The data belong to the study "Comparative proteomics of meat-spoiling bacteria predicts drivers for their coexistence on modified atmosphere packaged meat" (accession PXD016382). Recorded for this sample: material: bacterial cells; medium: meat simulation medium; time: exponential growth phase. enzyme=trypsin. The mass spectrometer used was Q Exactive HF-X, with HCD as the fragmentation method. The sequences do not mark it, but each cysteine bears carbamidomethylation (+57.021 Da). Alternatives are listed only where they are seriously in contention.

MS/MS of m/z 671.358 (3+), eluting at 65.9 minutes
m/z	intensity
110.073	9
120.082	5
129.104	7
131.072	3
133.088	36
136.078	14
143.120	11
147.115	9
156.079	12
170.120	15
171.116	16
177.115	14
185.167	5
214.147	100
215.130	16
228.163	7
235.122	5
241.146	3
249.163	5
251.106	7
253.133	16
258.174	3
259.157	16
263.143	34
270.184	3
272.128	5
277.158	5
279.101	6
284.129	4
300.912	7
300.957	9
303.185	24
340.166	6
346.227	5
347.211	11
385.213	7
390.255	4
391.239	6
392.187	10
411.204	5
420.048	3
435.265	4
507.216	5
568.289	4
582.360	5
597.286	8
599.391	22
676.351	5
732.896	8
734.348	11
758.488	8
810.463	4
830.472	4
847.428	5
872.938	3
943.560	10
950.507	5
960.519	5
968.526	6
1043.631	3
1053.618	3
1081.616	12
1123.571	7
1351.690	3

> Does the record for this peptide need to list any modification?
No, none.

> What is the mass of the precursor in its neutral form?
Computed: 2011.052 Da. Method: (m/z − 1.00728) × 3.

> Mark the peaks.
156.079 (y1), 253.133 (y2), 340.166 (y3), 411.204 (y4), 597.286 (y5), 734.348 (y6), 847.428 (y7), 960.519 (y8), 1351.690 (y11), 676.351 (y11^2+), 732.896 (y12^2+), 171.116 (b2), 270.184 (b3), 385.213 (b4), 235.122 (y2-H2O), 143.120 (a2), 272.128 (int. GVD), 392.187 (int. DYL), 507.216 (int. DYLD), 110.073 (immonium H), 136.078 (immonium Y)

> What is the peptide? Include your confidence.
1. LGVDYLDLYLIHWASPH (almost certain)

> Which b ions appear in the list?
b2, b3 and b4.

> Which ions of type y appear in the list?
y1, y2, y3, y4, y5, y6, y7, y8, y11 and y12.

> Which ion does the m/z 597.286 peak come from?
The identity of the m/z 597.286 peak is y5: the last 5 residues (WASPH), charge 1+.